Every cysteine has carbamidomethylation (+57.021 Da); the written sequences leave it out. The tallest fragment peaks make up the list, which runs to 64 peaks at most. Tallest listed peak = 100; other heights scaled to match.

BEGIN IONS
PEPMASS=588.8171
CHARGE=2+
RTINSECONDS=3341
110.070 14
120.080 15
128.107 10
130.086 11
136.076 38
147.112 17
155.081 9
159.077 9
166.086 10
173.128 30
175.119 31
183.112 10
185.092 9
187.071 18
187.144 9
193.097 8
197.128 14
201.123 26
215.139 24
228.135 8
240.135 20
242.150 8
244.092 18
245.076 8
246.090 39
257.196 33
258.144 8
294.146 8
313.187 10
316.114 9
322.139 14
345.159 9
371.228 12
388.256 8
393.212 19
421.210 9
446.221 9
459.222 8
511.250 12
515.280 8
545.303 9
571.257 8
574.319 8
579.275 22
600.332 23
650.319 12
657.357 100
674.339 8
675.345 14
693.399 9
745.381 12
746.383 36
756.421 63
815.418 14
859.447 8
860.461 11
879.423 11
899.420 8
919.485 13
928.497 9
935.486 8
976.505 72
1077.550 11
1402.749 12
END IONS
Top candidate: VTGYVGPDQLK - very strong
Modified residues: none; Bond coverage: 9 of 10; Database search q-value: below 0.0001; Protein: Malate dehydrogenase (g.17591, A0A1B6F1E5); Residues the ladder does not order: Q9-L10
Labelled peaks:
- 657.357: y6
- 976.505: y9
- 756.421: y7
- 136.076: imm. Y
- 173.128: a2
- 201.123: b2
- 600.332: y5
- 240.135: b3-H2O
- 393.212: a4
- 244.092: internal DQ
- 147.112: y1
- 322.139: internal TGY
- 919.485: y8
- 371.228: y3-NH3
- 1077.550: y10
- 130.086: y1-NH3
- 183.112: b2-H2O
- 155.081: internal GP
- 421.210: b4
- 159.077: internal TG
- 242.150: internal QL
- 258.144: b3
- 899.420: b9-H2O
- 674.339: b7
- 388.256: y3

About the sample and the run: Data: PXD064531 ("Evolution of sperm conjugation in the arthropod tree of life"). Sample conditions: organism: Cuerna striata; material: spermatostyles (pooled from several males); extract: SDS-PAGE gel slice, in-gel tryptic digest; fraction: gel slice 2. Proteins were digested with trypsin. Note that the instrument was Orbitrap Fusion Lumos.